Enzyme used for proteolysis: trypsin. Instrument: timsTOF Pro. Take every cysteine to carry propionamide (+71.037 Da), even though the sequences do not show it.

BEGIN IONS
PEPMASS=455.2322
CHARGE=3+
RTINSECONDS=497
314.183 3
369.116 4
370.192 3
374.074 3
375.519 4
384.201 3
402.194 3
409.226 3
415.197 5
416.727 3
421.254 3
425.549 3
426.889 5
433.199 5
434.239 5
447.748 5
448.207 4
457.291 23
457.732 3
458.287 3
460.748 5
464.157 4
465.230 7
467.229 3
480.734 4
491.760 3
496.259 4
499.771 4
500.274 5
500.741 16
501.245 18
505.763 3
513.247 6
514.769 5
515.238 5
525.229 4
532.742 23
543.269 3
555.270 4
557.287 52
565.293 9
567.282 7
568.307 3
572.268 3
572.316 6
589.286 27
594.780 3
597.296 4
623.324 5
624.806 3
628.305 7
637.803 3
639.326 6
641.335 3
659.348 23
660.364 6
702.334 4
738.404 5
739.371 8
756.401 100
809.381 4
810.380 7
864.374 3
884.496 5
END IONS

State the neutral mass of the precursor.
A neutral mass of 1362.675 Da follows from (m/z − 1.00728) × 3.

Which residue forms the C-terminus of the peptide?
K, lysine.

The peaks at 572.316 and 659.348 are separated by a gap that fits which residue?
The spacing of 87.032 matches serine (S), whose residue mass is 87.032.

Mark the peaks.
y4	457.291
y5	572.316
y6	659.348
y7	756.401
y8	884.496
y9(2+)	499.771
y10(2+)	565.293
y6-18	641.335
y7-17	739.371
y7-17(2+)	370.192
y8-17(2+)	434.239
y9(2+)+i	500.274

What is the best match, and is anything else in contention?
SFMNKPSDGRPK
Confidence: 0.99

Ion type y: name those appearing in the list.
y4, y5, y6, y7, y8, y9 and y10.

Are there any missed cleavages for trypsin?
None.